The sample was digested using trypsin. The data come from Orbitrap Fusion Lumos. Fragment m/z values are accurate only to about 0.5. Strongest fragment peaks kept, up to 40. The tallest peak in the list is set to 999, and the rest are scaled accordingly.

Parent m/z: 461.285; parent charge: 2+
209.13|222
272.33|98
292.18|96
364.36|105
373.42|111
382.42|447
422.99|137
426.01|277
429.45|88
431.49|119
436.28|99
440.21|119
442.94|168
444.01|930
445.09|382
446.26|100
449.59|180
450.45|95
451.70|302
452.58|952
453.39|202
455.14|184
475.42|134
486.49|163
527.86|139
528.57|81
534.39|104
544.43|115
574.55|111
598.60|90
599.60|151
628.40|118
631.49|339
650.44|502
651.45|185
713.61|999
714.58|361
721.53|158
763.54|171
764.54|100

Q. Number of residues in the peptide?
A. It has 8 residues.

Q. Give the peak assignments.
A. 373.42 = y(3), 486.49 = y(4), 599.60 = y(5), 713.61 = y(6), 426.01 = y(7)^2+, 209.13 = b(2), 436.28 = b(4), 631.49 = b(6)-NH3, 452.58 = prec-H2O^2+, 714.58 = y(6) 13C

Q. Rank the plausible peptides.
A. AHNLIVVR (firm)

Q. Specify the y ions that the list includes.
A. y3, y4, y5, y6 and y7.

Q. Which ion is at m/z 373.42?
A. m/z 373.42 corresponds to y(3), i.e. the last 3 residues (VVR), charge 1+.

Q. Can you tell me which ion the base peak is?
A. m/z 713.61 is identified as y(6), representing the last 6 residues (NLIVVR), charge 1+.